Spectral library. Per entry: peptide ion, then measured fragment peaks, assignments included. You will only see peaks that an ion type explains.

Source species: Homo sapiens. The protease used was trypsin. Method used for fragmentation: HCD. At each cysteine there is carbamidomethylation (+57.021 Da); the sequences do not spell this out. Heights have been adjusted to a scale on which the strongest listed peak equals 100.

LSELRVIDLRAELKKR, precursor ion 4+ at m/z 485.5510
173.1283 7 a2
175.1189 9 y1
201.1234 5 b2
272.6985 3 y4(2+)
338.5568 14 y8(3+)
470.2694 2 internal LRAE
481.2978 2 p-NH3(4+)
498.8208 4 y8-NH3(2+)
507.3319 100 y8(2+)
537.3447 9 y13(3+)
537.6793 12 y13(3+) iso1
564.8438 4 y9(2+)
580.3594 17 y14(3+)
580.6925 23 y14(3+) iso1
609.3701 61 y15(3+)
609.7039 92 y15(3+) iso1
621.3956 1 y10(2+)
670.9243 2 y11(2+)
671.4210 2 y11(2+) iso1
744.4766 2 y6
926.5265 7 b8
How sure: firm

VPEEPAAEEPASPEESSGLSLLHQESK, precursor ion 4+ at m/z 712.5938
141.1023 3 internal PA-CO
169.0972 7 internal PA
201.0872 4 internal AE
227.1034 3 internal PE
234.1449 5 y2
241.0820 5 internal EE-H2O
256.1291 12 internal PAS
259.0922 7 internal EE
356.1454 7 internal PEE
455.2133 6 b4
491.2488 4 y4
498.2177 5 internal PAAEE
547.6097 31 y15(3+)
547.9436 38 y15(3+) iso1
576.6199 15 y16(3+)
576.9534 18 y16(3+) iso1
623.3035 14 b6
628.3060 7 y5
632.6501 74 y18(3+)
632.9843 100 y18(3+) iso1
643.3394 4 y12(2+)
694.3410 23 b7
707.8632 6 y13(2+)
741.3924 3 y6
772.3834 5 y14(2+)
820.9102 70 y15(2+)
823.3836 32 b8
864.4261 31 y16(2+)
864.9280 39 y16(2+) iso1
899.9442 14 y17(2+)
934.4179 5 b9-H2O
939.4678 4 y18-H2O(2+)
948.4714 61 y18(2+)
948.9725 85 y18(2+) iso1
952.4255 58 b9
1120.5144 6 b11
1189.5343 3 b12-H2O
1207.5522 5 b12
How sure: good
Other contenders: PVEEPAAEEPASPEESSGLSLLHQESK: speculative

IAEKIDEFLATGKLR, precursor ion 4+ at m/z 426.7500
120.0815 36 immonium F
157.1342 15 a2
173.0929 15 internal AT
175.1196 12 y1
185.1289 9 b2
201.0882 6 internal AE
229.1183 5 internal ID
237.1637 4 y4(2+)
245.0778 8 internal DE
287.6880 16 y5(2+)
288.2067 9 y2
314.2011 4 y6-H2O(2+)
323.2072 13 y6(2+)
358.1612 5 internal IDE
370.7441 3 y7-H2O(2+)
379.7483 10 y7(2+)
392.1462 8 internal DEF
416.2983 7 y3
442.2692 6 b4
453.2837 8 y8(2+)
464.2758 10 y12(3+)
464.6107 11 y12(3+) iso1
473.3213 44 y4
486.2580 4 internal EKID
505.2303 8 internal IDEF
507.2910 5 y13(3+)
508.7984 5 y9-H2O(2+)
517.8074 4 y9(2+)
530.9688 29 y14(3+)
531.3033 33 y14(3+) iso1
574.3693 76 y5
627.3950 10 y6-H2O
631.8607 20 y11(2+)
645.4065 100 y6
695.9089 21 y12(2+)
758.4915 24 y7
799.4177 4 b7
905.5647 5 y8
946.4907 9 b8
1034.6045 4 y9
1149.6273 6 y10
How sure: firm